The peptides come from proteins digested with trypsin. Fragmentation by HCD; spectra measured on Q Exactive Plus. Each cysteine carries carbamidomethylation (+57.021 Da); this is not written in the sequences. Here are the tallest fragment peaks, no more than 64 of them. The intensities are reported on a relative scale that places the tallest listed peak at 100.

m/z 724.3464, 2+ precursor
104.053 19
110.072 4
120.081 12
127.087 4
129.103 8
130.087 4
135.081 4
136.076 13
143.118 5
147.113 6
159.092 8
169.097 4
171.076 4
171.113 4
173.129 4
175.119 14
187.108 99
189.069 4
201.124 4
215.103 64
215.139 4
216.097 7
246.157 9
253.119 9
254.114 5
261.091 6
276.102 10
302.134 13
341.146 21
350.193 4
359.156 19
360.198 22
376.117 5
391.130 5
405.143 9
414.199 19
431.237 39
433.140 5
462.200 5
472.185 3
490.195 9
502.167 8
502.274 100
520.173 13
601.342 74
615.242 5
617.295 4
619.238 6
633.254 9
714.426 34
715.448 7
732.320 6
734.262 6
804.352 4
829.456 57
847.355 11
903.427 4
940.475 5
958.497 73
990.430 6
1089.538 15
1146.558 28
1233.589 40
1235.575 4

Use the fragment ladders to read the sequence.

The precursor has m/z 724.3464 and charge 2+, which gives a neutral mass of 1446.678 Da.

y-ion ladder, read starting at the C-terminus, from H2O plus a proton (19.018):
y1 175.119: +156.101 = R
y2 246.157: +71.038 = A
y3 360.198: +114.041 = N
y4 431.237: +71.039 = A
y5 502.274: +71.037 = A
y6 601.342: +99.068 = V
y7 714.426: +113.084 = L/I
y8 829.456: +115.030 = D
y9 958.497: +129.041 = E
y10 1089.538: +131.041 = M
y11 1146.558: +57.020 = G
y12 1233.589: +87.031 = S
Intact peptide (MH+) less the final y ion: 214.10 = a gap consistent with D + V

Reading from the N-terminal end, the b series starts at a proton (1.007):
b2 215.103: +214.096 = a gap consistent with D + V
b3 302.134: +87.031 = S
b4 359.156: +57.022 = G
b5 490.195: +131.039 = M
b6 619.238: +129.043 = E
b7 734.262: +115.024 = D
b8 847.355: +113.093 = L/I

Together the steps give <gap 214.096>SGMEDLVAANAR, with each open stretch written as its mass. Each L may be isoleucine.

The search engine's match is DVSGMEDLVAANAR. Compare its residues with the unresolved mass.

- DV: calculated 214.095, observed 214.096
The peptide's calculated mass is 1446.677 Da.

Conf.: very strong
Ions assigned: imm(M) = 104.053, int(VA-28) = 143.118, int(VA) = 171.113, y1 = 175.119, a2 = 187.108, int(GM) = 189.069, b2 = 215.103, y2 = 246.157, int(ME) = 261.091, int(SGM) = 276.102, b3 = 302.134, b4-18 = 341.146, b4 = 359.156, y3 = 360.198, int(MED) = 376.117, int(SGME) = 405.143, y4 = 431.237, int(GMED) = 433.140, a5 = 462.200, b5-18 = 472.185, b5 = 490.195, y5 = 502.274, y6 = 601.342, y12^2+ = 617.295, b6 = 619.238, y7 = 714.426, b7 = 734.262, y8 = 829.456, b8 = 847.355, y9 = 958.497, y10 = 1089.538, y11 = 1146.558, y12 = 1233.589